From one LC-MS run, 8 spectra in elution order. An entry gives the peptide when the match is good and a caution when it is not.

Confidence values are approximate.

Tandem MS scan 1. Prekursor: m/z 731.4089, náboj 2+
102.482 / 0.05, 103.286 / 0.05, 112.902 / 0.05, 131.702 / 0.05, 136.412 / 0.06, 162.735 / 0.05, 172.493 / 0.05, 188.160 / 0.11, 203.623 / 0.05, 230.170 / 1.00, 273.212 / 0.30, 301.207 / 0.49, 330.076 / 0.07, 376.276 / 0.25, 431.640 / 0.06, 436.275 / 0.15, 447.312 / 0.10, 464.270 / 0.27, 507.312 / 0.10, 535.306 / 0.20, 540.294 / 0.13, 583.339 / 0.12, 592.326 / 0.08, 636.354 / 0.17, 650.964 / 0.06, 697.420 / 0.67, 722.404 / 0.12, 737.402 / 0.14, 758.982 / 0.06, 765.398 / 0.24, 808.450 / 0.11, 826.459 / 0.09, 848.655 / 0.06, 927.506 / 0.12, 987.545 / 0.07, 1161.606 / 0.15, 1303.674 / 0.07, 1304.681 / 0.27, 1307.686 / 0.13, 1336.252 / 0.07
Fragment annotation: {"cleaved tag": 230.17, "a1": 273.21, "b1": 301.21, "y1": 376.28, "a2": 436.28, "y2": 447.31, "b2": 464.27, "a3": 507.31, "b3": 535.31, "b4": 636.35, "y4": 697.42, "parent-H2O++": 722.40, "a5": 737.40, "b5": 765.40, "y5-H2O": 808.45, "y5": 826.46, "y6": 927.51, "y8": 1161.61}
Top hit: (tmt)-AYATEP(ox)HAK(tmt)
Chance of being right: 0.45
Alternatives: (tmt)-AYATEPH(ox)AK(tmt), 0.30

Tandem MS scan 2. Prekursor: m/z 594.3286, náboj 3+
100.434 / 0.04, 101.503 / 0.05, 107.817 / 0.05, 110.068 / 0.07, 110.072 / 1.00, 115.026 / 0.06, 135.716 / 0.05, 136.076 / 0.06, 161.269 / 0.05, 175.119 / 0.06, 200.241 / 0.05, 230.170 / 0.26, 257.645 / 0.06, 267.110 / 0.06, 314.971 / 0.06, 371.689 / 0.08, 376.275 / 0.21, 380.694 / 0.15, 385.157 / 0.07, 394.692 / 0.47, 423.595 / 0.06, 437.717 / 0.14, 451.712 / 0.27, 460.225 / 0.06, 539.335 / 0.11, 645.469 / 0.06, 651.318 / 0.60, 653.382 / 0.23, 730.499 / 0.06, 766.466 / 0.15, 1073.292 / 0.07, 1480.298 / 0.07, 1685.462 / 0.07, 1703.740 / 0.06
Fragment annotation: {"imm(H)": 110.07, "imm(Y)": 136.08, "cleaved tag": 230.17, "int EH": 267.11, "y1": 376.28, "b4++": 394.69, "b5++": 451.71, "y2": 539.34, "b3": 651.32, "y3": 653.38, "y4": 766.47}
Top hit: (tmt)-Q(deam)YEHNIINYK(tmt)
Chance of being right: 0.90

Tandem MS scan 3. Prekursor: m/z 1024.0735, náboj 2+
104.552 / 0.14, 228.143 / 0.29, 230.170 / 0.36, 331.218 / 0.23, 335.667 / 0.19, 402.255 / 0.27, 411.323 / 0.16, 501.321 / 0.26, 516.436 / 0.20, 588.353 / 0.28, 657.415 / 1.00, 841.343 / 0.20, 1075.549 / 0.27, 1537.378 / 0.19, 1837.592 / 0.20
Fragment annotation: {"cleaved tag": 230.17, "b1": 331.22, "b2": 402.26, "b3": 501.32, "b4": 588.35, "y4": 657.42, "b9": 1075.55}
Top hit: (tmt)-TAVSVTGN(deam)DITTPPSK(tmt)
Chance of being right: 0.75

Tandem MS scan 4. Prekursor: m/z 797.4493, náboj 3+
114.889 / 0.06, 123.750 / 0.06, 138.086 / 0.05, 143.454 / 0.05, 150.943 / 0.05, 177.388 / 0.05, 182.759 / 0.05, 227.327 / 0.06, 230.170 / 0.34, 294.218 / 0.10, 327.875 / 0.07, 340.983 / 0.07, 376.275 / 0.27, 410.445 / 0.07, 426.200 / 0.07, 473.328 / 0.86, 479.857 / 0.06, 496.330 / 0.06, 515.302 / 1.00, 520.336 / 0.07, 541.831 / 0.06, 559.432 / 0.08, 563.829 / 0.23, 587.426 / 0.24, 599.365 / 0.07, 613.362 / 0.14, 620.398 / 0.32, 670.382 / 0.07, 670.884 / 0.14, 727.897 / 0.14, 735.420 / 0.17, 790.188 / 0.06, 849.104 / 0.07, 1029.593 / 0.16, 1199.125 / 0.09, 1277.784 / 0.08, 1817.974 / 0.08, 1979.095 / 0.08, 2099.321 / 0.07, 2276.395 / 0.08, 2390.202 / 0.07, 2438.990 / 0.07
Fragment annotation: {"cleaved tag": 230.17, "b1++": 294.22, "y1": 376.28, "int DPVN": 426.20, "y2": 473.33, "b5++": 515.30, "a1": 559.43, "b6++": 563.83, "b1": 587.43, "b7++": 613.36, "y3": 620.40, "b8++": 670.38, "b8++ isotope": 670.88, "b9++": 727.90, "y4": 735.42, "b5": 1029.59}
Top hit: (tmt)-K(tmt)PTEDPVNDTVDFPK(tmt) picked at isotope +1
Chance of being right: 0.99

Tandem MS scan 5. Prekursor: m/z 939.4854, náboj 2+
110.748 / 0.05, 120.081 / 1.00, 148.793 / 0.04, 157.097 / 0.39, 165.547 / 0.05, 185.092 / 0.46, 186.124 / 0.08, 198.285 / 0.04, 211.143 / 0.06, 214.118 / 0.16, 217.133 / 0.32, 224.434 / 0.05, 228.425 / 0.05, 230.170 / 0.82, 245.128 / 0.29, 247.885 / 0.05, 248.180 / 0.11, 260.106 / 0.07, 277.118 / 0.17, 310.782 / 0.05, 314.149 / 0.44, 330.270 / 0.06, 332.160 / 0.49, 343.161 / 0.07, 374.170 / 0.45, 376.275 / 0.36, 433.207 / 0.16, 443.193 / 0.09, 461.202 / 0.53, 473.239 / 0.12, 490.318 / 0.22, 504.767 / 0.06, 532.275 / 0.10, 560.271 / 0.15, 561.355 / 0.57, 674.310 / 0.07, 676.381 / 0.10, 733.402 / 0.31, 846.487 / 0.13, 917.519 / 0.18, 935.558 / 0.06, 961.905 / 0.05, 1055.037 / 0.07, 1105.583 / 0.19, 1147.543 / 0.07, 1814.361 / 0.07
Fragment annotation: {"imm(F)": 120.08, "a2": 157.10, "b2": 185.09, "int VN-CO": 186.12, "int VN": 214.12, "int PF-CO": 217.13, "cleaved tag": 230.17, "int PF": 245.13, "int GMA": 260.11, "int FE": 277.12, "b3-H2O": 314.15, "b3": 332.16, "int EVN": 343.16, "int PFE": 374.17, "y1": 376.28, "a4": 433.21, "b4-H2O": 443.19, "b4": 461.20, "int PFEV": 473.24, "y2": 490.32, "a5": 532.28, "b5": 560.27, "y3": 561.36, "b6": 674.31, "y4": 676.38, "y5": 733.40, "y6": 846.49, "y7": 917.52, "y9": 1105.58}
Top hit: SPFEVNVGMALGDANK(tmt)
Chance of being right: 0.99

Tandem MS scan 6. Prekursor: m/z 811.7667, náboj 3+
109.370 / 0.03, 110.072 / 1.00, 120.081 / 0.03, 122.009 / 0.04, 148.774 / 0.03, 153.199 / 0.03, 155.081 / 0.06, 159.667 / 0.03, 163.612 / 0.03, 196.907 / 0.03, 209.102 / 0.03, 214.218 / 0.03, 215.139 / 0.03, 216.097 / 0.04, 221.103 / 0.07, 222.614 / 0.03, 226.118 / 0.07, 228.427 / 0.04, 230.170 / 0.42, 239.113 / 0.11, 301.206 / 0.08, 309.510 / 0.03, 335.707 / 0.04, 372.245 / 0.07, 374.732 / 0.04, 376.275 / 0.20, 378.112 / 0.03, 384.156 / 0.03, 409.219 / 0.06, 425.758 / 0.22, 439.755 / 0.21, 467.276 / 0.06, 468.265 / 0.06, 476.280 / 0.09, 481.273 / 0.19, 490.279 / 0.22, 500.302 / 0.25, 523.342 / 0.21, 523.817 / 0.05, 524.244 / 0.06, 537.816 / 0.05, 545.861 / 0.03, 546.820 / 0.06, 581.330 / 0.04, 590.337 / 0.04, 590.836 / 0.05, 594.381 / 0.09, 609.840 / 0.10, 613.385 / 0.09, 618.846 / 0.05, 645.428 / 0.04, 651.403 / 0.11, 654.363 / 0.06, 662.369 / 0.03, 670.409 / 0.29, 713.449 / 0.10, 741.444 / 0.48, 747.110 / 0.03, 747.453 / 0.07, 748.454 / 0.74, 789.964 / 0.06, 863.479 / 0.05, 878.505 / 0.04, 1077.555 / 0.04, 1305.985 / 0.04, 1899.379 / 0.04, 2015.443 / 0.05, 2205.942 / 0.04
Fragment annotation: {"imm(H)": 110.07, "imm(F)": 120.08, "int PG": 155.08, "int AH": 209.10, "int TL": 215.14, "int SGA": 216.10, "int HT-H2O": 221.10, "int PGA": 226.12, "cleaved tag": 230.17, "int HT": 239.11, "b1": 301.21, "b2": 372.25, "y5++": 374.73, "y1": 376.28, "int C(mmts)LD": 378.11, "b7++": 439.76, "b8-H2O++": 481.27, "b8++": 490.28, "b3": 500.30, "y2": 523.34, "b9-H2O++": 537.82, "b9++": 546.82, "b10-H2O++": 581.33, "b10++": 590.34, "b10++ isotope": 590.84, "y3": 594.38, "b11-H2O++": 609.84, "b4": 613.39, "b11++": 618.85, "y4": 651.40, "b12++": 654.36, "b5": 670.41, "a6": 713.45, "b6": 741.44, "y5": 748.45, "y6": 863.48, "b7": 878.51}
Top hit: (tmt)-AAQIGAHTLSGAC(mmts)LDPGAFK(tmt) picked at isotope +1
Chance of being right: 0.99

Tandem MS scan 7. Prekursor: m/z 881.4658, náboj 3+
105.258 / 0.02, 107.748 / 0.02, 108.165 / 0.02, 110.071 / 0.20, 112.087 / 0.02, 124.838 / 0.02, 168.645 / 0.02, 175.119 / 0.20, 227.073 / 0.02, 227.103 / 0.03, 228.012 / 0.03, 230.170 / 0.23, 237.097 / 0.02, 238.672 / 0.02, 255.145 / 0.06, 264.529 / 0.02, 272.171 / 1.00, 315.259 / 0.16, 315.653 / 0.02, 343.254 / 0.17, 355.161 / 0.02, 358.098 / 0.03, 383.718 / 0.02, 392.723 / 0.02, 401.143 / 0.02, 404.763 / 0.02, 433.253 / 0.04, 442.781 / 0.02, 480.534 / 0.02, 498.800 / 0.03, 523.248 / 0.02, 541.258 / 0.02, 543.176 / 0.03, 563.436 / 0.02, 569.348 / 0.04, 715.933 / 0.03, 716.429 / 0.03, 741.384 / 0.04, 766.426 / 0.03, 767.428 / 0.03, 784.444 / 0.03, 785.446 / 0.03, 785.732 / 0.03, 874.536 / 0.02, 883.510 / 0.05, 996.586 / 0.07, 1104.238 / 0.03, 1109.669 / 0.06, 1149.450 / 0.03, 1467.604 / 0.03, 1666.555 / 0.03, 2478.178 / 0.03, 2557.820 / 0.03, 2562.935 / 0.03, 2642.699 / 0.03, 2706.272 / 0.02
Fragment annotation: {"imm(H)": 110.07, "imm(R-NH3)": 112.09, "y1": 175.12, "int PE": 227.10, "cleaved tag": 230.17, "y2-NH3": 255.15, "y2": 272.17, "a1": 315.26, "b1": 343.25, "int PEQ": 355.16, "int HAC(mmts)": 358.10, "int PEQSV": 541.26, "b3": 569.35, "b11++": 715.93, "b11++ isotope": 716.43, "y7": 741.38, "b5-H2O": 766.43, "b5-NH3": 767.43, "b5": 784.44, "b6": 883.51, "b7": 996.59, "b8": 1109.67}
Top hit: (tmt)-IPEQSVLLLHAC(mmts)AHNPTGVDPR
Chance of being right: 0.90

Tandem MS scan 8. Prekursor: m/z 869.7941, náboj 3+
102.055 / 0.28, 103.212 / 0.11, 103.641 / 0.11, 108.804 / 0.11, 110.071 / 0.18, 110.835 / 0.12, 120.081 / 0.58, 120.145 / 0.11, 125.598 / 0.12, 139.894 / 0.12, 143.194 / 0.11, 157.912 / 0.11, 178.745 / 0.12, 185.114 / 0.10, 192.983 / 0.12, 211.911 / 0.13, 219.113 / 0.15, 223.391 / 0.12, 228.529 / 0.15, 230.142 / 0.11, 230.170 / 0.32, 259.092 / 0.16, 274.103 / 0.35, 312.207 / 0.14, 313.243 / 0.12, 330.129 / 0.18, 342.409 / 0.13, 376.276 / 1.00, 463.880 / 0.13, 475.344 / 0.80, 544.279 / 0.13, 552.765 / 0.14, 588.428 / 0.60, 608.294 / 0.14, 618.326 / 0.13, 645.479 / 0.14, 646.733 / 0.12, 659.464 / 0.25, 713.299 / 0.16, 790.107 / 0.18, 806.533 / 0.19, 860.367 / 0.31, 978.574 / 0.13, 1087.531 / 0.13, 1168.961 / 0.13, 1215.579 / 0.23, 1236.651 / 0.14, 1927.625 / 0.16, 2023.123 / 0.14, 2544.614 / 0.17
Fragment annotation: {"a1": 102.06, "imm(H)": 110.07, "imm(F)": 120.08, "int FA": 219.11, "cleaved tag": 230.17, "int EE": 259.09, "int TGD": 274.10, "int EEA": 330.13, "y1": 376.28, "y2": 475.34, "y3": 588.43, "b10++": 608.29, "y4": 659.46, "b6": 713.30, "y5": 806.53, "b7": 860.37, "y7": 978.57, "b10": 1215.58}
Top hit: EFNGQHFILEEAITGDFALVK(tmt)
Chance of being right: 0.90

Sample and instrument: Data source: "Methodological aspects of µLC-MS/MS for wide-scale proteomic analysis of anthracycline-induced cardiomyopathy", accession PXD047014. The analysed material came from Oryctolagus cuniculus. The study tests whether microflow LC-MS/MS can replace nanoflow LC-MS/MS for deep TMT-based proteomics, applied to rabbit left ventricular myocardium from severe daunorubicin-induced cardiomyopathy. Three daunorubicin-treated and three saline control rabbits were TMT-labelled, pooled, and analysed after 1D or 2D (high-pH fractionation) separation. The sample: strain: New Zealand White; material: left ventricular myocardium; tmt channels: daunorubicin-treated and saline control, 3 animals each. For digestion, trypsin was used. These are HCD spectra acquired on Q Exactive.